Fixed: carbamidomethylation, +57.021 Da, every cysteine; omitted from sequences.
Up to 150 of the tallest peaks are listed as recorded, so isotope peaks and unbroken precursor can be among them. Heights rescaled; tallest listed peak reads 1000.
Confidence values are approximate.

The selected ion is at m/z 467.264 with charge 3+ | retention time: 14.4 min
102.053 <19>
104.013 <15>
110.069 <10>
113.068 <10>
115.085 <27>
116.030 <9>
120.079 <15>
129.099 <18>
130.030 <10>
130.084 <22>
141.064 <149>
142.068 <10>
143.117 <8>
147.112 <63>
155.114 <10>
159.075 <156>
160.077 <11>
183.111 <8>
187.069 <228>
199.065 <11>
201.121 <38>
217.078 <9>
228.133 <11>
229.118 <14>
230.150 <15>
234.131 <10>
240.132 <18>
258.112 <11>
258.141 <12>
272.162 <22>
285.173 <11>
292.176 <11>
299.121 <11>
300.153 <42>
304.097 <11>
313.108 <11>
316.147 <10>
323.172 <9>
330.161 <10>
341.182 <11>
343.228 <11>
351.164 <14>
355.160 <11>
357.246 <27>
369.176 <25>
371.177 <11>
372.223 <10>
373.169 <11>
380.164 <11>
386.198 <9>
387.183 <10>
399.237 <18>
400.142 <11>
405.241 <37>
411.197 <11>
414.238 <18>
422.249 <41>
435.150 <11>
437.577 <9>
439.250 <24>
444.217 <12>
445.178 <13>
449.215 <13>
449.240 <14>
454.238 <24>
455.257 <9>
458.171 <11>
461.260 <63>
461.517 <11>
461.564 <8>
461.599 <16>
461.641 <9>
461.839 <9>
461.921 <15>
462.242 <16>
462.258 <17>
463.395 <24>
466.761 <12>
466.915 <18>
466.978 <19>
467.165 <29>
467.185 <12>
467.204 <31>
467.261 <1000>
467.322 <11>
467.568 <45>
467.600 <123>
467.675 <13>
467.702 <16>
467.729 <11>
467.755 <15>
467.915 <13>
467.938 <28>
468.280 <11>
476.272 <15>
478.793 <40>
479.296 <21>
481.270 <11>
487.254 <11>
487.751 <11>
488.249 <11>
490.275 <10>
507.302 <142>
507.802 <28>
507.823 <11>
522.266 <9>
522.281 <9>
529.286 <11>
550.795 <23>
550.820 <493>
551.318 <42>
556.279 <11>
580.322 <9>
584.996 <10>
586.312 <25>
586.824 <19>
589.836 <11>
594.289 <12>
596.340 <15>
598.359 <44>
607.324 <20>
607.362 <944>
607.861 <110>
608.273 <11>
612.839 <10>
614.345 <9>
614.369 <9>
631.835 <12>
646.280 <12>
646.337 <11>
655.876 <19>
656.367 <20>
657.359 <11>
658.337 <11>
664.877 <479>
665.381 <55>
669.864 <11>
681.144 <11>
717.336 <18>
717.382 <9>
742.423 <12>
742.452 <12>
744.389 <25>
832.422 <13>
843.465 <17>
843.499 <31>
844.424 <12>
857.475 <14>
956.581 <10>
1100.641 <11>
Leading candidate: ADLSGITKEQPLK
Posterior probability: 0.99
Formula: C61H106N16O21
Monoisotopic mass: 1398.7718 Da
Share of listed intensity explained: 55%
Bond coverage: 10 of 12
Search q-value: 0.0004
From protein: Alpha-1-antiproteinase (SERPINA1, P34955)
Taxon: Bos taurus
Neutral mass: 1398.770 Da
Interpreted peaks:
607.362: y11^2
550.820: y10^2
664.877: y12^2
187.069: b2
159.075: a2
507.302: y9^2
607.861: y11^2 M+1
147.112: y1
461.260: parent-H2O^3
665.381: y12^2 M+1
598.359: y11-H2O^2
300.153: b3
551.318: y10^2 M+1
422.249: y7^2
478.793: y8^2
405.241: y11^3
843.499: y7
507.802: y9^2 M+1
357.246: y3
369.176: b4-H2O
130.084: y1-NH3
272.162: a3
479.296: y8^2 M+1
656.367: y12-NH3^2
655.876: y12-H2O^2
461.599: parent-H2O^3 M+1
596.340: y5-H2O
230.150: internal TK
449.240: b9-H2O^2
229.118: internal DL
742.452: y6
444.217: b5
487.254: internal TKEQ
658.337: b7
1100.641: y10
160.077: a2 M+1
355.160: internal EQP
956.581: y8
387.183: b4
614.345: y5
522.266: b10^2

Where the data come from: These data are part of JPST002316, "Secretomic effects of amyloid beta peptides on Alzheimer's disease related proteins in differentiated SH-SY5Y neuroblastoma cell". The origin of the sample is Homo sapiens. Sample conditions: strain: SH-SY5Y; material: culture medium (secretome); differentiation: retinoic acid and BDNF; dose: 100 µg/mL; medium: DMEM with 10% FBS; method: nanoLC ZenoTOF 7600 DDA. The protease here was trypsin. These are HCD spectra.